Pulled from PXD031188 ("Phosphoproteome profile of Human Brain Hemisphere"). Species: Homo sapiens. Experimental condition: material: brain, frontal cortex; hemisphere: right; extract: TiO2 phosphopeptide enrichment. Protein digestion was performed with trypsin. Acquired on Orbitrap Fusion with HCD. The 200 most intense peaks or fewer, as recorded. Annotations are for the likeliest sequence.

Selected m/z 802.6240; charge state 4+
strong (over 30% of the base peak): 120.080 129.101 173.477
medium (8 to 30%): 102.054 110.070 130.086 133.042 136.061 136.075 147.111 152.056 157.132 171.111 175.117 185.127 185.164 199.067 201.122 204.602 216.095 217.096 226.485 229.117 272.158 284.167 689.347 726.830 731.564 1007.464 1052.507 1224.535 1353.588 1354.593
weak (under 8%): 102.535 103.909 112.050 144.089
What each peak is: 102.054 immonium E | 110.070 immonium H | 120.080 immonium F | 129.101 y1-H2O | 130.086 y1-NH3 | 133.042 immonium C(cam) | 136.075 immonium Y | 147.111 y1 | 157.132 internal-AI-CO | 185.127 internal-AI | 201.122 internal-VE-CO | 229.117 internal-VE | 272.158 b5++ | 284.167 y2 | 689.347 y5 | 726.830 y12++ | 1052.507 y8 | 1224.535 y10 | 1353.588 y11 | 1354.593 y11 M+1
Proposed sequence: ATKLEQEFTEC[Carbamidomethyl]FSAIVEGDSFEEIYHK
Match probability: 90%
Modifications: carbamidomethylation on C11
Formula: C143H211N33O49S
Calculated monoisotopic mass: 3206.4754 Da
Mass error: -2.7 ppm
Intensity explained: 62%
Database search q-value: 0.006
Protein: Disks large homolog 4 (DLG4, P78352)
Position in protein: 677-703